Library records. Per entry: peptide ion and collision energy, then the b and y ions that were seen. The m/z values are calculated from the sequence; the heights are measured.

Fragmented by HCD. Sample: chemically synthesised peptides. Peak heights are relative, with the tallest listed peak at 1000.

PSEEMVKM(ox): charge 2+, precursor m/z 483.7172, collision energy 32
166.053 : 750 (y1);
185.092 : 400 (b2);
294.148 : 1000 (y2);
314.135 : 170 (b3);
393.217 : 320 (y3);
443.177 : 480 (b4);
524.257 : 180 (y4);
574.218 : 400 (b5);
653.300 : 230 (y5);
673.286 : 140 (b6);
782.342 : 270 (y6);
869.374 : 740 (y7)

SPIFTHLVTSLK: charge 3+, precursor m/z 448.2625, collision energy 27
147.113 : 132 (y1);
185.092 : 245 (b2);
260.197 : 38 (y2);
298.176 : 57 (b3);
342.179 : 57 (b6^2);
347.229 : 38 (y3);
398.721 : 38 (b7^2);
399.248 : 245 (y7^2);
448.255 : 491 (b8^2);
449.771 : 302 (y8^2);
498.779 : 38 (b9^2);
523.306 : 944 (y9^2);
547.345 : 302 (y5);
579.848 : 1000 (y10^2);
628.374 : 245 (y11^2);
660.429 : 226 (y6);
683.351 : 57 (b6);
797.488 : 94 (y7);
898.536 : 132 (y8);
1045.604 : 57 (y9)

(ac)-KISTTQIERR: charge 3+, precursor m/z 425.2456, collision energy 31
166.114 : 20 (y2^2);
171.113 : 190 (b1);
175.119 : 70 (y1);
284.197 : 70 (b2);
331.220 : 70 (y2);
401.730 : 30 (y6^2);
452.254 : 90 (y7^2);
495.770 : 680 (y8^2);
552.312 : 1000 (y9^2)

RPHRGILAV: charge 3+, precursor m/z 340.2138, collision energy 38
118.086 : 808 (y1);
189.123 : 135 (y2);
196.114 : 19 (b3^2);
254.161 : 269 (b2);
274.164 : 385 (b4^2);
302.675 : 1000 (b5^2);
359.217 : 558 (b6^2);
391.220 : 135 (b3);
415.759 : 231 (b7^2);
451.278 : 38 (b8^2);
604.343 : 38 (b5);
717.427 : 192 (b6);
830.511 : 58 (b7)

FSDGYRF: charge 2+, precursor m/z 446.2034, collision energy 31
166.086 : 90 (y1);
235.108 : 90 (b2);
322.187 : 40 (y2);
485.251 : 40 (y3);
542.272 : 780 (y4);
657.299 : 620 (y5);
726.321 : 80 (b6);
744.331 : 1000 (y6)

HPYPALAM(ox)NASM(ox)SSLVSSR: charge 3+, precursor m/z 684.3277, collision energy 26
175.119 : 70 (y1);
235.119 : 210 (b2);
262.151 : 110 (y2);
349.183 : 530 (y3);
375.700 : 150 (b7^2);
398.182 : 100 (b3);
441.721 : 100 (y8^2);
448.251 : 300 (y4);
449.218 : 480 (b8^2);
485.237 : 150 (y9^2);
506.239 : 290 (b9^2);
520.756 : 60 (y10^2);
541.758 : 590 (b10^2);
561.336 : 170 (y5);
566.272 : 90 (b5);
577.777 : 60 (y11^2);
585.274 : 70 (b11^2);
648.367 : 190 (y6);
658.792 : 60 (b12^2);
679.356 : 350 (b6);
702.308 : 60 (b13^2);
735.400 : 580 (y7);
750.393 : 470 (b7);
882.435 : 350 (y8);
897.429 : 270 (b8);
969.467 : 1000 (y9);
1011.472 : 90 (b9);
1040.504 : 80 (y10);
1082.509 : 180 (b10);
1154.547 : 120 (y11)

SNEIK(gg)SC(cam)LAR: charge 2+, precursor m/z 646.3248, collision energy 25
175.119 : 120 (y1);
202.082 : 260 (b2);
246.156 : 120 (y2);
331.125 : 610 (b3);
359.240 : 60 (y3);
424.724 : 50 (y6^2);
444.209 : 180 (b4);
481.266 : 170 (y7^2);
519.271 : 160 (y4);
545.787 : 190 (y8^2);
602.809 : 80 (y9^2);
606.303 : 890 (y5);
686.347 : 200 (b5);
773.379 : 40 (b6);
848.441 : 1000 (y6);
933.409 : 20 (b7);
961.525 : 360 (y7);
1046.494 : 60 (b8);
1090.567 : 180 (y8);
1117.531 : 60 (b9)

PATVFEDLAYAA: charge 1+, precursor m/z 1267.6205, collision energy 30
270.145 : 430 (b3);
369.213 : 340 (b4);
516.282 : 310 (b5);
645.324 : 300 (b6);
760.351 : 1000 (b7);
873.435 : 580 (b8);
944.472 : 400 (b9)

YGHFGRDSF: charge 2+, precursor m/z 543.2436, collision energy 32
166.086 : 60 (y1);
221.092 : 20 (b2);
253.118 : 20 (y2);
358.151 : 310 (b3);
359.675 : 120 (b6^2);
417.188 : 40 (b7^2);
433.201 : 780 (y7^2);
460.704 : 50 (b8^2);
461.712 : 300 (y8^2);
505.219 : 30 (b4);
524.246 : 20 (y4);
581.268 : 520 (y5);
728.336 : 1000 (y6);
865.395 : 100 (y7);
922.417 : 130 (y8)

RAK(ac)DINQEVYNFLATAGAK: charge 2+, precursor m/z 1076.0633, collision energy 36
147.113 : 360 (y1);
218.150 : 130 (y2);
275.171 : 630 (y3);
346.208 : 590 (y4);
398.251 : 130 (b3);
447.256 : 540 (y5);
513.278 : 640 (b4);
518.293 : 410 (y6);
548.791 : 320 (b9^2);
626.362 : 130 (b5);
740.405 : 180 (b6);
760.878 : 980 (b12^2);
868.464 : 300 (b7);
997.506 : 1000 (b8);
1096.575 : 850 (b9);
1259.638 : 310 (b10);
1373.681 : 320 (b11);
1520.749 : 140 (b12)

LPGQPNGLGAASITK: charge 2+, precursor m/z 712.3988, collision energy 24
147.113 : 70 (y1);
211.144 : 80 (b2);
248.160 : 160 (y2);
268.166 : 20 (b3);
361.245 : 30 (y3);
396.224 : 650 (b4);
448.277 : 40 (y4);
514.790 : 140 (y11^2);
519.314 : 30 (y5);
578.820 : 10 (y12^2);
607.320 : 50 (b6);
647.372 : 150 (y7);
655.857 : 890 (y14^2);
664.341 : 10 (b7);
760.456 : 20 (y8);
777.425 : 40 (b8);
817.478 : 50 (y9);
834.447 : 20 (b9);
905.484 : 30 (b10);
931.521 : 30 (y10);
976.521 : 30 (b11);
1028.573 : 1000 (y11);
1063.553 : 40 (b12);
1176.637 : 60 (b13);
1213.654 : 150 (y13);
1277.685 : 30 (b14)

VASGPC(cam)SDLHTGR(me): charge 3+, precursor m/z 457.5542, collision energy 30
171.113 : 380 (b2);
189.135 : 90 (y1);
242.635 : 70 (y4^2);
246.156 : 90 (y2);
258.145 : 20 (b3);
299.177 : 100 (y5^2);
347.204 : 250 (y3);
400.206 : 70 (y7^2);
480.222 : 270 (y8^2);
484.263 : 320 (y4);
528.748 : 1000 (y9^2);
557.259 : 540 (y10^2);
591.764 : 170 (b12^2);
597.347 : 260 (y5);
600.775 : 410 (y11^2);
636.294 : 140 (y12^2);
712.374 : 220 (y6);
799.406 : 510 (y7);
959.436 : 330 (y8);
1056.489 : 30 (y9)